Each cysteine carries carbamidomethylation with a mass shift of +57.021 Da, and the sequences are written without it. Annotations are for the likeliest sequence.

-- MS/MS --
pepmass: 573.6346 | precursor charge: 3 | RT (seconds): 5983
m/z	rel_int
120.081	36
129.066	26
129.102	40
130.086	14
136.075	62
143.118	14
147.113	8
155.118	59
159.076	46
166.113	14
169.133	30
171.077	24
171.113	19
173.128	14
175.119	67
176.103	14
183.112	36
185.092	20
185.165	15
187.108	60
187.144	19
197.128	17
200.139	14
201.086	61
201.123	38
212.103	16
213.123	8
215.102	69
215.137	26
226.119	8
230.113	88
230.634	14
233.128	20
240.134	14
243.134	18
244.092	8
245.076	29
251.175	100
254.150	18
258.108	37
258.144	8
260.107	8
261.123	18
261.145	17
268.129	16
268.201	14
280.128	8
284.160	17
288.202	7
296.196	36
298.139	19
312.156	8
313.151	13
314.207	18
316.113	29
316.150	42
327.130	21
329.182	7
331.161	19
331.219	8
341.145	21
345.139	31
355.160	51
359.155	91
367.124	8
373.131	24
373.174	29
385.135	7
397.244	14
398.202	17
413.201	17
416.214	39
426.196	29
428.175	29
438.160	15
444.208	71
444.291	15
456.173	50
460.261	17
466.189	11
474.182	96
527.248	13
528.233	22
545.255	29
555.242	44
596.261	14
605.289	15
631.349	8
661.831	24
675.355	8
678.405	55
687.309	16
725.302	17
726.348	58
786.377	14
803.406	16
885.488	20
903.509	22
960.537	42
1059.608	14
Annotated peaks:
y1 175.119
y2 331.219
y2++ 166.113
y3 460.261
y3++ 230.634
y6 803.406
y9++ 605.289
y10++ 661.831
y11++ 726.348
b2 268.201
b3 397.244
y5-NH3 687.309
y6-NH3 786.377
b2-NH3 251.175
immonium F 120.081
Candidates, best first:
1) [Delta:H(2)C(2)]-LKEIFMQVEDERR, probability 0.80
2) something else, probability 0.20
Measured neutral mass: 1717.882 Da

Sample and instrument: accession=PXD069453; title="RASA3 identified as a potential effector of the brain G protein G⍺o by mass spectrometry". The sample material stems from Mus musculus. Sample conditions: material: whole brain lysate immunoprecipitate; treatment: anti-Gαo IP, GDP; dose: 100 µM nucleotide; extract: gel plug in-gel tryptic digest. The proteins underwent trypsin digestion. Spectrometer: Q Exactive Plus.